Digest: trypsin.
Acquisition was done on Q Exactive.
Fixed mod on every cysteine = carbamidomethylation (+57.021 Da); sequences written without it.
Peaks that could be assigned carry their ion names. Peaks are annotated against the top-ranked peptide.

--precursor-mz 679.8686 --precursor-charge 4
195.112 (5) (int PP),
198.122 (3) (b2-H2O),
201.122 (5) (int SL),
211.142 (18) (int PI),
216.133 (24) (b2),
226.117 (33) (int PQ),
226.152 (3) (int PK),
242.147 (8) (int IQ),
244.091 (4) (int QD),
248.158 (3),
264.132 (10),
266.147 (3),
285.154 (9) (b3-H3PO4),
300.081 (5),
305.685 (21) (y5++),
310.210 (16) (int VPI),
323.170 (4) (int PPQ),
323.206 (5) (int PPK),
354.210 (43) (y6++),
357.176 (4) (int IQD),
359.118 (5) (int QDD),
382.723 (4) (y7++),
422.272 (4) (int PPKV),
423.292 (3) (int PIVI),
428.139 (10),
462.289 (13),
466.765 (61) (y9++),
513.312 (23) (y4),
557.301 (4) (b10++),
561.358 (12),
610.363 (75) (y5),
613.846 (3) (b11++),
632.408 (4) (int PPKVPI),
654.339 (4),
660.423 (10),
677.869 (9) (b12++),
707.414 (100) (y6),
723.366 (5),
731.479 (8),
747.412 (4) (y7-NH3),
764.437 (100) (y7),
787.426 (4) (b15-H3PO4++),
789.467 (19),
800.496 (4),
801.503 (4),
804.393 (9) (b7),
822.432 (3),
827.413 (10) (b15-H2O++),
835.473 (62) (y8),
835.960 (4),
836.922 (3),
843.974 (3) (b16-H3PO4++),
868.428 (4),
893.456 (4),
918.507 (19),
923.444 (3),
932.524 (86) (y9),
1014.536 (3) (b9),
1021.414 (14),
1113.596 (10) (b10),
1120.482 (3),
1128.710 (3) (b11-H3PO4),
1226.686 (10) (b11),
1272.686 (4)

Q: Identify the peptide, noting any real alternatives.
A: SKS(ph)PPKVPIVIQDDSLPAGPPPQIR [probable, 95%]

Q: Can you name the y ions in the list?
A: y4, y5, y6, y7, y8 and y9.

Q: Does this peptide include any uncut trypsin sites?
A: 2 in total, after K2 and K6.